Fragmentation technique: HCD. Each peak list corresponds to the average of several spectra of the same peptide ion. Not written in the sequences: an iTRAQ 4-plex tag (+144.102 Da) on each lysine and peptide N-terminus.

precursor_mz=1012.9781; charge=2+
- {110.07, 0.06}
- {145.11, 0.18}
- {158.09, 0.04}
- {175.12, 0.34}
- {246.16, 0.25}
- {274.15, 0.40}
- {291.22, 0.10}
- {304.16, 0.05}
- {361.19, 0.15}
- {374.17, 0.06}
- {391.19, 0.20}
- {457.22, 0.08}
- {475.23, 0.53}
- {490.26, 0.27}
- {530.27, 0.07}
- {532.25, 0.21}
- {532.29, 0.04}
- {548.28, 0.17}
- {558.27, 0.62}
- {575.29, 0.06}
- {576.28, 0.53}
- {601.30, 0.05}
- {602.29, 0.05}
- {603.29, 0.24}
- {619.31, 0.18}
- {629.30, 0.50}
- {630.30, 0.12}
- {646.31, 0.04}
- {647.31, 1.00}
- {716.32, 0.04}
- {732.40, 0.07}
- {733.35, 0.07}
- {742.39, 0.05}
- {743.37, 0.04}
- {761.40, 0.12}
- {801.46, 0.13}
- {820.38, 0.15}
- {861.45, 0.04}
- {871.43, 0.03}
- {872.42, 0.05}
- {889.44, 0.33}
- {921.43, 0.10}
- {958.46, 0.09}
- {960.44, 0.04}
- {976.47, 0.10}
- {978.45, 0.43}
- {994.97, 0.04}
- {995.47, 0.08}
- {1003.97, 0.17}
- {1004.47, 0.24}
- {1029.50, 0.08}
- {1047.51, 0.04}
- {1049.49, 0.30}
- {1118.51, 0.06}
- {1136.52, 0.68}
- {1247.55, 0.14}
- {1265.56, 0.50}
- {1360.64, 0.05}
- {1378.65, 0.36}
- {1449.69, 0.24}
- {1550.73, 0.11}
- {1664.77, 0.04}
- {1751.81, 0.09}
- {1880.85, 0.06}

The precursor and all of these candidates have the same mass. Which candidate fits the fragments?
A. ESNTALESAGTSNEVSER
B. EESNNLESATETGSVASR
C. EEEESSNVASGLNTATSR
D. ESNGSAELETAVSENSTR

The answer is A, ESNTALESAGTSNEVSER. b and y ions matched to peaks: 24 for A, 8 for B, 4 for C and 8 for D.

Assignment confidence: very strong, 99%
Annotation:
145.11,tag ion
158.09,y1-NH3
175.12,y1
246.16,a1
274.15,b1
304.16,y2
361.19,b2
374.17,y3-NH3
391.19,y3
457.22,b3-H2O
475.23,b3
490.26,y4
548.28,a4
558.27,b4-H2O
576.28,b4
619.31,a5
629.30,b5-H2O
630.30,b5-H2O iso1
647.31,b5
716.32,y6-NH3
733.35,y6
742.39,b6-H2O
743.37,b6-NH3
820.38,y7
861.45,a7
871.43,b7-H2O
872.42,b7-NH3
889.44,b7
921.43,y8
958.46,b8-H2O
960.44,y9-H2O
976.47,b8
978.45,y9
1003.97,parent-H2O^2
1004.47,parent-NH3^2
1029.50,b9-H2O
1047.51,b9
1049.49,y10
1118.51,y11-H2O
1136.52,y11
1247.55,y12-H2O
1265.56,y12
1360.64,y13-H2O
1378.65,y13
1449.69,y14
1550.73,y15
1664.77,y16
1751.81,y17